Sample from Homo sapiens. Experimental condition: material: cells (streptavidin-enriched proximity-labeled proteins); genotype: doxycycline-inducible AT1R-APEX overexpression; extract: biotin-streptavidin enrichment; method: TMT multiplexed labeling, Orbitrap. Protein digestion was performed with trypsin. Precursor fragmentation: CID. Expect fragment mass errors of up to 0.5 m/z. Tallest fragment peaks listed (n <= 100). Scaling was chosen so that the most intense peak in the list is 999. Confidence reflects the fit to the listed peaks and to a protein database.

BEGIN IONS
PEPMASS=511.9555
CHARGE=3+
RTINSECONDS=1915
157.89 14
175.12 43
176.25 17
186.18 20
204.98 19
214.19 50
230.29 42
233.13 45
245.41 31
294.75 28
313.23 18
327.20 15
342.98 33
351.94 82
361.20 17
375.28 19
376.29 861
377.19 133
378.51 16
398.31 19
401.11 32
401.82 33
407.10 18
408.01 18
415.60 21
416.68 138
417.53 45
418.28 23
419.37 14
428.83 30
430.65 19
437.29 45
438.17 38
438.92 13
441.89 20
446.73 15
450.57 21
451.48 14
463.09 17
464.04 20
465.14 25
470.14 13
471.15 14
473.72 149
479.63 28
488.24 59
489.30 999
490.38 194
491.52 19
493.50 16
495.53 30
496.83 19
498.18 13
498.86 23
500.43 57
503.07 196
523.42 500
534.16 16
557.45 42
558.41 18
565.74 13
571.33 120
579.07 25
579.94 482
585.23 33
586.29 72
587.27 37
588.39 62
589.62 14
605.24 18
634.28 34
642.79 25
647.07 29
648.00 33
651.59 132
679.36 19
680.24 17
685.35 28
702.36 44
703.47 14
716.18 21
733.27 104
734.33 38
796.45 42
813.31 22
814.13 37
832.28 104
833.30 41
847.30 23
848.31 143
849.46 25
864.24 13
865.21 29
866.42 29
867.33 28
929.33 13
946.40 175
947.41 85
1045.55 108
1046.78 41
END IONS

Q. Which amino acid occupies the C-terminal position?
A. Lysine (K).

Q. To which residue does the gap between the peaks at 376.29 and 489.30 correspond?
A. The difference is 113.01, which corresponds to leucine or isoleucine (L/I), residue mass 113.08.

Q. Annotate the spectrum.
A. y1 = 376.29 | y2 = 489.30 | y3 = 588.39 | y4 = 702.36 | y4^2+ = 351.94 | y10^2+ = 651.59 | b2 = 233.13 | b6 = 634.28 | b7 = 733.27 | b8 = 832.28 | b8^2+ = 416.68 | b9 = 946.40 | b9^2+ = 473.72 | b10 = 1045.55 | b10^2+ = 523.42 | b11^2+ = 579.94 | y1 M+1 = 377.19 | y2 M+1 = 490.38 | y4 M+1 = 703.47 | b7 M+1 = 734.33 | b8 M+1 = 833.30 | b9 M+1 = 947.41

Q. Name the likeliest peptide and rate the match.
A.
* TMQGSEVVNVLK(tmt) - 99%

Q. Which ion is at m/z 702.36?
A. m/z 702.36 is due to y4, that is, the last 4 residues (NVLK), charge 1+.

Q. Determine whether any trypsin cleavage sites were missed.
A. Zero.